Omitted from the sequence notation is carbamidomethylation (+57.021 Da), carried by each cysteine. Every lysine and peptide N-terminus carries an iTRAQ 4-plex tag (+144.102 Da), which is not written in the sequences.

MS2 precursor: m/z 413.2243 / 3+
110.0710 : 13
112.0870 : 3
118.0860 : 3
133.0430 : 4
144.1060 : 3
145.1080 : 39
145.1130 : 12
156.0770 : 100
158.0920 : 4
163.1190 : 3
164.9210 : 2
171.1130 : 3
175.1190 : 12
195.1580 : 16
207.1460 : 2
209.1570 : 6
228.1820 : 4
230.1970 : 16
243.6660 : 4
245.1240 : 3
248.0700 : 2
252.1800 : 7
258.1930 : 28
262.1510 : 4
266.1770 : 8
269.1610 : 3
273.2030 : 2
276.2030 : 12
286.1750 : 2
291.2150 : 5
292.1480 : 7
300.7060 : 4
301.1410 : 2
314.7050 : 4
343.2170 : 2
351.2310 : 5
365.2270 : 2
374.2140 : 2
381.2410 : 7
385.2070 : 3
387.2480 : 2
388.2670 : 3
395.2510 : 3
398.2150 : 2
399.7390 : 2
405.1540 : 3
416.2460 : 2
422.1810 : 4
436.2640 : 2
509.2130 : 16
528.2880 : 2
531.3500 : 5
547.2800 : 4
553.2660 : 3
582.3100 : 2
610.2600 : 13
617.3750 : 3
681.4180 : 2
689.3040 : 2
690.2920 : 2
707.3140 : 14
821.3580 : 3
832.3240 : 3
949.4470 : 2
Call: KNPTSCSR, 0.99
Elemental formula: C44[13C]6H88N16[15N]2O16S
Calculated mass: 1236.6488 Da
Backbone bonds with an ion: 7 of 7
Organism: Mus musculus
Precursor neutral mass: 1236.651 Da
Peak labels:
- Imm-R-NH3, 112.0870
- Imm-C(cam), 133.0430
- intact tag, 145.1080
- y1-NH3, 158.0920
- y1, 175.1190
- b1++, 209.1570
- y2-NH3, 245.1240
- y2, 262.1510
- b2++, 266.1770
- b3++, 314.7050
- b4++, 365.2270
- b5-H2O++, 399.7390
- y3-NH3, 405.1540
- y3, 422.1810
- y4, 509.2130
- b2, 531.3500
- y5, 610.2600
- y6-H2O, 689.3040
- y6-NH3, 690.2920
- y6, 707.3140
- y7, 821.3580

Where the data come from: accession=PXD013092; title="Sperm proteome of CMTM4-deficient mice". The sample was sourced from Mus musculus. Conditions of this sample: material: sperm; itraq mix: Cmtm4 knockout and wild type. Enzyme: trypsin. Instrument | Q Exactive.